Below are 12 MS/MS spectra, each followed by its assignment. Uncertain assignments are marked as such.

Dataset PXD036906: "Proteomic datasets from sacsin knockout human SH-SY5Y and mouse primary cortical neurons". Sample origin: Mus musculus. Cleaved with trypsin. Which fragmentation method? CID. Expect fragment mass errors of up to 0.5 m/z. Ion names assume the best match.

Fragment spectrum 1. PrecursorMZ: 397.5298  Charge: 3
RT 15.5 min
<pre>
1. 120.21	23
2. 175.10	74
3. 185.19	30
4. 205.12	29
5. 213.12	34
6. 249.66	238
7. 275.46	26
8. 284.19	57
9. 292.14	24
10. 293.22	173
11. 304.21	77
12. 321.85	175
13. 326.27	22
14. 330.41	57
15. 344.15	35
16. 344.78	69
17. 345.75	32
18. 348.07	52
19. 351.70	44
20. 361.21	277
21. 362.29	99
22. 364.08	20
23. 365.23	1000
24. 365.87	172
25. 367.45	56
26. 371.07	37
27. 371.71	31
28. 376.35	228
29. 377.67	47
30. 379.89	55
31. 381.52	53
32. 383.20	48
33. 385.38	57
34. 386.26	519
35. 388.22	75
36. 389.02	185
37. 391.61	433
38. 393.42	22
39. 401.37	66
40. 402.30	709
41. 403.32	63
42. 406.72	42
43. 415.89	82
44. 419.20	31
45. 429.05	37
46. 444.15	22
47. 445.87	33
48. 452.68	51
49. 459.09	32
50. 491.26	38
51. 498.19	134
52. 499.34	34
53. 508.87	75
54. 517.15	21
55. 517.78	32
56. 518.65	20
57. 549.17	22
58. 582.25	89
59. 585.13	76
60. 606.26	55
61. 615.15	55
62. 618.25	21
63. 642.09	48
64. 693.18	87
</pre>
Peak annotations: {"175.10": "y(1)", "304.21": "y(2)", "361.21": "y(3)", "498.19": "y(4)", "249.66": "y(4)²⁺", "293.22": "y(5)²⁺", "321.85": "y(6)²⁺", "402.30": "b(2)", "549.17": "b(3)", "606.26": "b(4)", "693.18": "b(5)", "415.89": "b(6)²⁺", "386.26": "y(7)-H2O²⁺", "391.61": "precursor-H2O³⁺", "120.21": "imm. F", "362.29": "y(3) iso1", "403.32": "b(2) iso1", "499.34": "y(4) iso1"}
ID: [+229.1629]-GDFGSHGER
Estimated confidence: 0.99

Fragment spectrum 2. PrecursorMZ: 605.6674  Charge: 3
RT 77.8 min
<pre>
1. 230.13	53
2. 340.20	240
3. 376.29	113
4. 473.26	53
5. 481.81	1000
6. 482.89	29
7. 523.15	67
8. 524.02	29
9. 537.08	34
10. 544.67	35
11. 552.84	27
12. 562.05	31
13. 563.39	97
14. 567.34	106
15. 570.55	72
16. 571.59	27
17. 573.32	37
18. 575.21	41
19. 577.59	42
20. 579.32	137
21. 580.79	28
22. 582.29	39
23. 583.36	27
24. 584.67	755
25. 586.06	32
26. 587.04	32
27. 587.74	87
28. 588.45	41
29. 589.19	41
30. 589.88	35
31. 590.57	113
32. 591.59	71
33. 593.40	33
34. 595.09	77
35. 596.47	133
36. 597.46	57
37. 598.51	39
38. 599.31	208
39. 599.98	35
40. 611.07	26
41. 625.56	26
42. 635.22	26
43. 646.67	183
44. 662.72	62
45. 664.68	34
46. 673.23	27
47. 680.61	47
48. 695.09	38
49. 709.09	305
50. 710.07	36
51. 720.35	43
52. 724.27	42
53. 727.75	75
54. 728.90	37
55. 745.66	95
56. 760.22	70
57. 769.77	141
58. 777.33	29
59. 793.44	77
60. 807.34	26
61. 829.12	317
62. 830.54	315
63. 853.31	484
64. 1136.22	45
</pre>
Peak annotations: {"376.29": "y(1)", "523.15": "y(2)", "340.20": "y(3)²⁺", "481.81": "y(6)²⁺", "611.07": "b(3)", "724.27": "b(4)", "853.31": "b(5)", "720.35": "b(10)²⁺", "777.33": "y(4)-NH3", "646.67": "b(9)²⁺ or y(9)²⁺", "524.02": "y(2) iso1"}
ID: [+229.1629]-MYSIEPADRFK[+229.1629]
Estimated confidence: 0.99

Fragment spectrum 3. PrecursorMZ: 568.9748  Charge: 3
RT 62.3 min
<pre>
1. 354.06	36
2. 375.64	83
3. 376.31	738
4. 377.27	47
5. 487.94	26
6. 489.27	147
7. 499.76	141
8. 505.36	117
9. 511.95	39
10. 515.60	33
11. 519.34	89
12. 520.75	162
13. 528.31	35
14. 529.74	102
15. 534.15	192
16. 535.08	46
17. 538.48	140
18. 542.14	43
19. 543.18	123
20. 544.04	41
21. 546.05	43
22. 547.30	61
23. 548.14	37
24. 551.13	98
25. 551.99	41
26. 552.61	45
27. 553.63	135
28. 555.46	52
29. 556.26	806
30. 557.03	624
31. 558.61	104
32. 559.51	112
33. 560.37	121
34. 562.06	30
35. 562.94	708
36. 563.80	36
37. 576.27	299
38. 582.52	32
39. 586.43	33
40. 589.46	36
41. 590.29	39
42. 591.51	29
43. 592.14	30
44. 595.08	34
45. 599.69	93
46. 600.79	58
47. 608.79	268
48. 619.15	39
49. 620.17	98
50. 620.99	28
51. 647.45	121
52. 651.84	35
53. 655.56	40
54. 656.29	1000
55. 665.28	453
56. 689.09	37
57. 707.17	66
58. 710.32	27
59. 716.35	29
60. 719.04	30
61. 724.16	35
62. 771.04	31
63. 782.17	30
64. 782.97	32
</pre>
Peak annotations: {"376.31": "y(1)", "505.36": "y(2)", "620.17": "y(3)", "499.76": "b(6)²⁺", "665.28": "b(9)²⁺", "656.29": "b(9)-H2O²⁺", "562.94": "precursor-H2O³⁺", "377.27": "y(1) iso1", "620.99": "y(3) iso1"}
ID: [+229.1629]-IYLYDTSDEK[+229.1629]
Estimated confidence: 0.99

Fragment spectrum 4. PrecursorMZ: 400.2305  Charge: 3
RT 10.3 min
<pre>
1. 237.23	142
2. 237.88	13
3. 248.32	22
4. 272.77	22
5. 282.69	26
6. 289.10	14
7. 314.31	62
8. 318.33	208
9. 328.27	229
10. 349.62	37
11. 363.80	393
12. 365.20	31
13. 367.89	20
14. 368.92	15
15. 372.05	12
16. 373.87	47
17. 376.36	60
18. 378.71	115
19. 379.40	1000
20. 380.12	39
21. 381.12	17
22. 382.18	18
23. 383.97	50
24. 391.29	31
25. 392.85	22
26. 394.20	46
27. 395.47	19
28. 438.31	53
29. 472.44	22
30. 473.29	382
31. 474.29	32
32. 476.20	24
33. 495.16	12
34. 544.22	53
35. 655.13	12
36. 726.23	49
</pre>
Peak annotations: {"376.36": "y(1)", "473.29": "y(2)", "237.23": "y(2)²⁺", "544.22": "y(3)", "272.77": "y(3)²⁺", "438.31": "b(2)", "248.32": "b(3)²⁺", "328.27": "b(4)²⁺", "726.23": "b(5)", "363.80": "b(5)²⁺", "474.29": "y(2) iso1"}
ID: [+229.1629]-AHGC[+57.0215]APK[+229.1629]
Estimated confidence: 0.99

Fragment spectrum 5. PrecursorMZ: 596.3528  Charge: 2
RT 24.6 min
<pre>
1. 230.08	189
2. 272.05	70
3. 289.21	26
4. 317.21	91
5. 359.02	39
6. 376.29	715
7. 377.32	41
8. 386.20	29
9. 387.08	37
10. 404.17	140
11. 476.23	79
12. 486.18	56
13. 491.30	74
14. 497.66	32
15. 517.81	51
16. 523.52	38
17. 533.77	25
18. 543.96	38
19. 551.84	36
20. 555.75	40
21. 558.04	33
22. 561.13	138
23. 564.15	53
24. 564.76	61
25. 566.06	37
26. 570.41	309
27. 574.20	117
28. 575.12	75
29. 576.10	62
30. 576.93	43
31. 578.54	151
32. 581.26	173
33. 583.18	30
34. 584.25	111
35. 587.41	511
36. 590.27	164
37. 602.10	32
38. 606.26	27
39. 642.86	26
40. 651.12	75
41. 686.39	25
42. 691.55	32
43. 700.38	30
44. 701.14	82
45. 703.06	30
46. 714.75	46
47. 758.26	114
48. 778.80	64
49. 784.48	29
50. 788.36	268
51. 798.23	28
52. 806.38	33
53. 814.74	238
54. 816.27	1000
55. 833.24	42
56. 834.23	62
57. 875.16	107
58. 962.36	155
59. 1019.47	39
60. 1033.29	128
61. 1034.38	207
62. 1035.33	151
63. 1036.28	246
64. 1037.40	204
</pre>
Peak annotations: {"491.30": "y(2)", "590.27": "y(3)", "788.36": "y(5)", "875.16": "y(6)", "317.21": "b(1)", "404.17": "b(2)", "602.10": "b(4)", "701.14": "b(5)", "816.27": "b(6)", "386.20": "b(2)-H2O", "584.25": "b(4)-H2O", "798.23": "b(6)-H2O", "289.21": "a(1)", "574.20": "a(4)", "376.29": "y(1) or a(2)", "587.41": "precursor-H2O²⁺"}
ID: [+229.1629]-SSPTVDK[+229.1629]
Estimated confidence: 0.99

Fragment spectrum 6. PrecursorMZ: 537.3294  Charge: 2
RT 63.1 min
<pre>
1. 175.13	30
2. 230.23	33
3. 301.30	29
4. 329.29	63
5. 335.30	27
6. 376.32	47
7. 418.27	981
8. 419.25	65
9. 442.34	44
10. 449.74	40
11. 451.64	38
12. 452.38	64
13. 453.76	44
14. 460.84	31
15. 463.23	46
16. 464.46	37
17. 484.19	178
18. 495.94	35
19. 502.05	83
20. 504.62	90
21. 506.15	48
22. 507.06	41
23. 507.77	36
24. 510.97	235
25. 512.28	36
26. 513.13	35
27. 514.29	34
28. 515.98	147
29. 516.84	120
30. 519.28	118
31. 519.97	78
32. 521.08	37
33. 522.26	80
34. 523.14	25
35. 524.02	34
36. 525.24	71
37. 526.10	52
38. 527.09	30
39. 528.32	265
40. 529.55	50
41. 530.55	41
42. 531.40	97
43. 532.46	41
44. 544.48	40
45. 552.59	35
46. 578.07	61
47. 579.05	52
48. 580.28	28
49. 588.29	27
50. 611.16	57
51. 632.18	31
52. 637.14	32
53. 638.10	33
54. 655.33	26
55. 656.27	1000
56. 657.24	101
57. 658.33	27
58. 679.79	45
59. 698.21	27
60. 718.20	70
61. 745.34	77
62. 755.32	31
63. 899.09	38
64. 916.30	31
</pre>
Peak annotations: {"175.13": "y(1)", "418.27": "y(4)", "745.34": "y(7)", "329.29": "b(1)", "442.34": "b(2)", "656.27": "b(4)", "528.32": "precursor-H2O²⁺", "419.25": "y(4) iso1", "657.24": "b(4) iso1"}
ID: [+229.1629]-VLVDVGSR
Estimated confidence: 0.80

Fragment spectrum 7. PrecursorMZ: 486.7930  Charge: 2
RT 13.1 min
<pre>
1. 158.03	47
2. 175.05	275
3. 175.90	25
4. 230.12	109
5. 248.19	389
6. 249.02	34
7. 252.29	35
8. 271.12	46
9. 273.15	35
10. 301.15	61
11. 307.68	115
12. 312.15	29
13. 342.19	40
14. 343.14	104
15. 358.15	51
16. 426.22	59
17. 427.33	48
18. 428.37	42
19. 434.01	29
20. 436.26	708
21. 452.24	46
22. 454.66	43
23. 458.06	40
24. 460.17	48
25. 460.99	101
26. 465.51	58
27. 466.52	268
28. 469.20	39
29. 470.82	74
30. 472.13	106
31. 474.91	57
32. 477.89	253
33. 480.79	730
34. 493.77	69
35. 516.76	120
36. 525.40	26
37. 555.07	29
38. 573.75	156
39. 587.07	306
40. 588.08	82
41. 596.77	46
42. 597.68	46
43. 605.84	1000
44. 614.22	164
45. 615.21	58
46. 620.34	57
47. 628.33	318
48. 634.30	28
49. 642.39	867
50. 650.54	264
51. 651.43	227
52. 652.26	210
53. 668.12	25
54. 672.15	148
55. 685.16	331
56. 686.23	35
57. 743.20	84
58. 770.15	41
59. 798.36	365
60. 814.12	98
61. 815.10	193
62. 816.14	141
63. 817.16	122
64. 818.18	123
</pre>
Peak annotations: {"175.05": "y(1)", "672.15": "y(6)", "301.15": "b(1)", "358.15": "b(2)", "614.22": "b(4)", "685.16": "b(5)", "798.36": "b(6)", "158.03": "y(1)-NH3", "271.12": "y(2)-NH3", "342.19": "y(3)-NH3", "273.15": "a(1)", "477.89": "precursor-H2O²⁺", "686.23": "b(5) iso1"}
ID: [+229.1629]-AGQQALR
Estimated confidence: 0.95

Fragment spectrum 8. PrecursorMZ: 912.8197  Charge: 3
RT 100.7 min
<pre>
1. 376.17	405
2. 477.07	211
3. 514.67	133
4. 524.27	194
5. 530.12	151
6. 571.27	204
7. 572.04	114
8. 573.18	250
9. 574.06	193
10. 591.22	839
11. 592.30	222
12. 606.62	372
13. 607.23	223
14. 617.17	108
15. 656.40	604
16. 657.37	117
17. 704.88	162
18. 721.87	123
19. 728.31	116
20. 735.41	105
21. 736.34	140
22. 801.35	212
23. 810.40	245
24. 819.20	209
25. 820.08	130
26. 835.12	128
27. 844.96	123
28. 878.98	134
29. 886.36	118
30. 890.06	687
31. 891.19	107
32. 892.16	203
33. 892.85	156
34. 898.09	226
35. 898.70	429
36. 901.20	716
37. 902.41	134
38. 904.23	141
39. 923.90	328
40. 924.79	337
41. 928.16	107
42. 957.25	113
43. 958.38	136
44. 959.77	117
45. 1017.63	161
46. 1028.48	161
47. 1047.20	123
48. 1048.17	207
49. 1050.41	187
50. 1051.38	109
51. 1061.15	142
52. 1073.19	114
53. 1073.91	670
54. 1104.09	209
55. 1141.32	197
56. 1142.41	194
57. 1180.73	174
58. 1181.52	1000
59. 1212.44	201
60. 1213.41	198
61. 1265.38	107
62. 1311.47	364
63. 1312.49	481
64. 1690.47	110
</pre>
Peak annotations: {"376.17": "y(1)", "477.07": "y(2)", "591.22": "y(3)", "819.20": "y(5)", "1050.41": "y(7)", "1265.38": "y(9)", "810.40": "b(5)", "957.25": "b(6)", "1028.48": "b(7)", "1141.32": "b(8)", "571.27": "b(8)²⁺", "1212.44": "b(9)", "606.62": "b(9)²⁺", "1311.47": "b(10)", "656.40": "b(10)²⁺", "736.34": "b(11)²⁺", "923.90": "b(14)²⁺", "959.77": "b(15)²⁺", "1073.91": "b(17)²⁺", "1181.52": "b(19)²⁺", "573.18": "y(3)-H2O", "890.06": "y(6) or y(14)²⁺", "592.30": "y(3) iso1", "820.08": "y(5) iso1", "1051.38": "y(7) iso1"}
ID: [+229.1629]-QEPLLFALAVC[+57.0215]SQC[+57.0215]ADINTK[+229.1629]
Estimated confidence: 0.99

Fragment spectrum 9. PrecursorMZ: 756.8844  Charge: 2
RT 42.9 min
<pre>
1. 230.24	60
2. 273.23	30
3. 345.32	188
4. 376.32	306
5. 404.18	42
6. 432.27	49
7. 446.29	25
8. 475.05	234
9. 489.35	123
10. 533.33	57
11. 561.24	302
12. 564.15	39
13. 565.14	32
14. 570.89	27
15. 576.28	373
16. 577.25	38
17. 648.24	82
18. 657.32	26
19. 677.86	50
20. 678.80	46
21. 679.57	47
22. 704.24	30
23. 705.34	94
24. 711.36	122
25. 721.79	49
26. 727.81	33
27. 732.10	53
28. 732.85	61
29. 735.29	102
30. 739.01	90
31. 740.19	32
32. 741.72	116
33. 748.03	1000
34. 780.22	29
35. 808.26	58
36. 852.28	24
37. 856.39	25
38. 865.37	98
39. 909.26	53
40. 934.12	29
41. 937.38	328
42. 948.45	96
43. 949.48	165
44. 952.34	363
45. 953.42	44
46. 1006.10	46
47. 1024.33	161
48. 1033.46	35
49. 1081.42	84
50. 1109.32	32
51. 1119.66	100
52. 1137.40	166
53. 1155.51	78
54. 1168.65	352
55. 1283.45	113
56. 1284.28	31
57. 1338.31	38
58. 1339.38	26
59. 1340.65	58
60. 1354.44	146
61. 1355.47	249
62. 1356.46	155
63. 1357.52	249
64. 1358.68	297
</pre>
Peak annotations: {"376.32": "y(1)", "489.35": "y(2)", "576.28": "y(3)", "705.34": "y(4)", "865.37": "y(5)", "952.34": "y(6)", "1081.42": "y(7)", "1168.65": "y(8)", "345.32": "b(1)", "432.27": "b(2)", "561.24": "b(3)", "648.24": "b(4)", "808.26": "b(5)", "937.38": "b(6)", "1024.33": "b(7)", "1137.40": "b(8)", "404.18": "a(2)", "533.33": "a(3)", "780.22": "a(5)", "909.26": "a(6)", "748.03": "precursor-H2O²⁺", "577.25": "y(3) iso1", "953.42": "y(6) iso1"}
ID: [+229.1629]-DSESC[+57.0215]ESLK[+229.1629]
Estimated confidence: 0.99

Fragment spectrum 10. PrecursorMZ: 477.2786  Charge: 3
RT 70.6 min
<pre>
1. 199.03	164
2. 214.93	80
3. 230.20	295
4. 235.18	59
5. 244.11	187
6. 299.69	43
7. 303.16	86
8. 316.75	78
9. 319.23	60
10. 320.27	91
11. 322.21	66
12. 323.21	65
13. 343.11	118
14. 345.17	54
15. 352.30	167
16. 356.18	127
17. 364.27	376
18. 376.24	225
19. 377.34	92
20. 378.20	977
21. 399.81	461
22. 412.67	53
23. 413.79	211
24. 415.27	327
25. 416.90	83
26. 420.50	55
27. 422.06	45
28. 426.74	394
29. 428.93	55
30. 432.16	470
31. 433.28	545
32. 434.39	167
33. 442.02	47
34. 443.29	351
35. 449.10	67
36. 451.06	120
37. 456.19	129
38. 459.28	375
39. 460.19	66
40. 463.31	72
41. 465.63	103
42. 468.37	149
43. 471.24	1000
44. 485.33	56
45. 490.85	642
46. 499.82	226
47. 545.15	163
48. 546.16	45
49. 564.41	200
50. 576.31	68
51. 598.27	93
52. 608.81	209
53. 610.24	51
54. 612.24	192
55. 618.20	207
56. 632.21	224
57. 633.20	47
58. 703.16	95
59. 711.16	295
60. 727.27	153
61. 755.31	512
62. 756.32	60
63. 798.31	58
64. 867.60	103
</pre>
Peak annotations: {"303.16": "y(2)", "432.16": "y(3)", "545.15": "y(4)", "632.21": "y(5)", "316.75": "y(5)²⁺", "703.16": "y(6)", "352.30": "y(6)²⁺", "416.90": "y(7)²⁺", "343.11": "b(1)", "485.33": "b(3)", "598.27": "b(4)", "727.27": "b(5)", "364.27": "b(5)²⁺", "798.31": "b(6)", "399.81": "b(6)²⁺", "443.29": "b(7)²⁺", "564.41": "b(9)²⁺", "490.85": "b(8)-H2O²⁺", "499.82": "b(8)²⁺ or y(9)-H2O²⁺", "471.24": "precursor-H2O³⁺", "546.16": "y(4) iso1", "633.20": "y(5) iso1"}
ID: [+229.1629]-LAALEASIEQR
Estimated confidence: 0.99

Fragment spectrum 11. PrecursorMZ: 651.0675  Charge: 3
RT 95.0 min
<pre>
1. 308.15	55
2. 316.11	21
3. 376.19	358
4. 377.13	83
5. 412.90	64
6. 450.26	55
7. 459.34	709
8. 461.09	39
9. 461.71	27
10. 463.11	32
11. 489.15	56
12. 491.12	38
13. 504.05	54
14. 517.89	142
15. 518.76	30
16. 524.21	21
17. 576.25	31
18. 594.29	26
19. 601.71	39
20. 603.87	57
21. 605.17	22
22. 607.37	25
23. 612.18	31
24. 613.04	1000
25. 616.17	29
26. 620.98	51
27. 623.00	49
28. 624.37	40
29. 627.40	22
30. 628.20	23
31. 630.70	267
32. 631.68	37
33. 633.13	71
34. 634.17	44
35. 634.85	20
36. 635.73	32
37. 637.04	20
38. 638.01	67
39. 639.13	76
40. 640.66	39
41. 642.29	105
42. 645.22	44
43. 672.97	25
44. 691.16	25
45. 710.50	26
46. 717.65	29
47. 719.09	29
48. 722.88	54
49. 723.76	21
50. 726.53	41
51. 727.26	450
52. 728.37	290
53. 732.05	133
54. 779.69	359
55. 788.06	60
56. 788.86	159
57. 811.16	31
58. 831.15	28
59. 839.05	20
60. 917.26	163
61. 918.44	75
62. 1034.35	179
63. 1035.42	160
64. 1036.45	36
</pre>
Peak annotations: {"376.19": "y(1)", "489.15": "y(2)", "576.25": "y(3)", "691.16": "y(4)", "917.26": "y(6)", "459.34": "y(6)²⁺", "613.04": "y(9)²⁺", "727.26": "b(5)", "1034.35": "b(8)", "517.89": "b(8)²⁺", "630.70": "b(10)²⁺", "732.05": "b(12)²⁺", "788.86": "b(13)²⁺", "779.69": "b(13)-H2O²⁺", "377.13": "y(1) iso1", "918.44": "y(6) iso1"}
ID: [+229.1629]-TLLGLPPLPEDSIK[+229.1629]
Estimated confidence: 0.99

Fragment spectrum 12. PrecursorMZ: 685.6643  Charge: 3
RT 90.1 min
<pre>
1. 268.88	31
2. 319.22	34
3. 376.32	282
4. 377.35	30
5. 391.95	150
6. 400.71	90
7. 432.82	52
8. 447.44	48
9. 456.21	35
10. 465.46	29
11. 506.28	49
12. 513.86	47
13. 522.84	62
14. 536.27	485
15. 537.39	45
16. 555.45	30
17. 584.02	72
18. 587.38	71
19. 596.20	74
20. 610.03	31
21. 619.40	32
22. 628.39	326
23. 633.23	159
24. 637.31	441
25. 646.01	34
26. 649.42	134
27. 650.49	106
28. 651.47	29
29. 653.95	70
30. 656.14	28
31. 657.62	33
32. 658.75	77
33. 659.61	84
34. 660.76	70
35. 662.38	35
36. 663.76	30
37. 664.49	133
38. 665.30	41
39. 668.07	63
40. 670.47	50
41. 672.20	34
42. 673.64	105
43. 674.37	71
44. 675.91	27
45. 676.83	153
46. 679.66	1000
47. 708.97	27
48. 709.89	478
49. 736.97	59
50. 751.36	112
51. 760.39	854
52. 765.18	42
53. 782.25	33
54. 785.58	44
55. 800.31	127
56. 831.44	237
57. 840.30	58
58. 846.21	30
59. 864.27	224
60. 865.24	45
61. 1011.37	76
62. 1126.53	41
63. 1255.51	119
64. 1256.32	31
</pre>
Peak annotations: {"376.32": "y(1)", "536.27": "y(2)", "637.31": "y(3)", "800.31": "y(4)", "400.71": "y(4)²⁺", "522.84": "y(6)²⁺", "596.20": "y(7)²⁺", "646.01": "y(8)²⁺", "765.18": "b(4)", "864.27": "b(5)", "1011.37": "b(6)", "506.28": "b(6)²⁺", "1126.53": "b(7)", "1255.51": "b(8)", "628.39": "b(8)²⁺", "709.89": "b(9)²⁺", "760.39": "b(10)²⁺", "751.36": "b(10)-H2O²⁺", "831.44": "b(11)-H2O²⁺", "679.66": "precursor-H2O³⁺", "377.35": "y(1) iso1", "537.39": "y(2) iso1", "865.24": "b(5) iso1", "1256.32": "b(8) iso1"}
ID: [+229.1629]-ENEYVFDEYTC[+57.0215]K[+229.1629]
Estimated confidence: 0.99